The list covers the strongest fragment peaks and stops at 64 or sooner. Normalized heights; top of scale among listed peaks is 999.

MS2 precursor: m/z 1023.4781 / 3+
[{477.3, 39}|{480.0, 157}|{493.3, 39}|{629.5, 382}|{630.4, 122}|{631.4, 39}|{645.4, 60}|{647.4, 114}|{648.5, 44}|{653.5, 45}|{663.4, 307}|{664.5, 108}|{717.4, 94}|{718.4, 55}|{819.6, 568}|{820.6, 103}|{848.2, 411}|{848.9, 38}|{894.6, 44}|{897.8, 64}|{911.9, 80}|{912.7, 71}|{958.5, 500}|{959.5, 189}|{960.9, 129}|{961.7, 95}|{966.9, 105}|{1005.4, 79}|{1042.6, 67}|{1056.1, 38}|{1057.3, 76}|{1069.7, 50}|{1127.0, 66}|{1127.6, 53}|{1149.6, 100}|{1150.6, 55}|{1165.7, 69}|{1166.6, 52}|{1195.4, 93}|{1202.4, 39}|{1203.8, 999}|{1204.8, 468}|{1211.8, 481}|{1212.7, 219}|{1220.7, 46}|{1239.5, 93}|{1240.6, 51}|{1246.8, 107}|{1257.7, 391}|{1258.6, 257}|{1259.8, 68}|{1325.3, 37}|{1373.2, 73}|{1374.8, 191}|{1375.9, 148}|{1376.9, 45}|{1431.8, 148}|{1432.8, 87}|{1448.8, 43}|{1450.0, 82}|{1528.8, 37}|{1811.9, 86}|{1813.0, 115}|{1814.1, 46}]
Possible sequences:
1. GLPGPP[Oxidation]GAPGPQGFQGPPGEP[Oxidation]GEP[Oxidation]GASGPM[Oxidation]GPR | unlikely
2. GLP[Oxidation]GPPGAPGPQGFQGPPGEP[Oxidation]GEP[Oxidation]GASGPM[Oxidation]GPR | unlikely
3. GLPGPP[Oxidation]GAPGPQGFQGPPGEP[Oxidation]GEP[Oxidation]GASGP[Oxidation]MGPR | unlikely
4. GLPGPP[Oxidation]GAPGPQGFQGPPGEP[Oxidation]GEP[Oxidation]GASGPMGP[Oxidation]R | unlikely
The site of the modification is ambiguous.
Peak identities (first sequence):
* 630.4 = y6
* 717.4 = y7
* 958.5 = y10
* 480.0 = y10(2+)
* 1257.7 = y13
* 629.5 = y13(2+)
* 819.6 = y17(2+)
* 848.2 = y18(2+)
* 911.9 = y19(2+)
* 1203.8 = y25(2+)
* 1450.0 = y31(2+)
* 663.4 = b8
* 1042.6 = b12
* 1246.8 = b14
* 1374.8 = b15
* 1431.8 = b16
* 1528.8 = b17
* 1811.9 = b20
* 1056.1 = b23(2+)
* 1127.6 = y12-17
* 645.4 = b8-18
* 897.8 = b20-18(2+)
* 631.4 = y6 M+1
* 664.5 = b8 M+1
* 718.4 = y7 M+1
* 959.5 = y10 M+1
* 1258.6 = y13 M+1
* 1375.9 = b15 M+1
* 1432.8 = b16 M+1
* 1813.0 = b20 M+1

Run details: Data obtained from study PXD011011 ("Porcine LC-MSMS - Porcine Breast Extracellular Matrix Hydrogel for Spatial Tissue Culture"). The material is from Sus scrofa domesticus. Cleaved with trypsin. The experiment used LTQ Orbitrap Elite as its mass spectrometer. Fragment masses are of low resolution, good to about 0.5 m/z.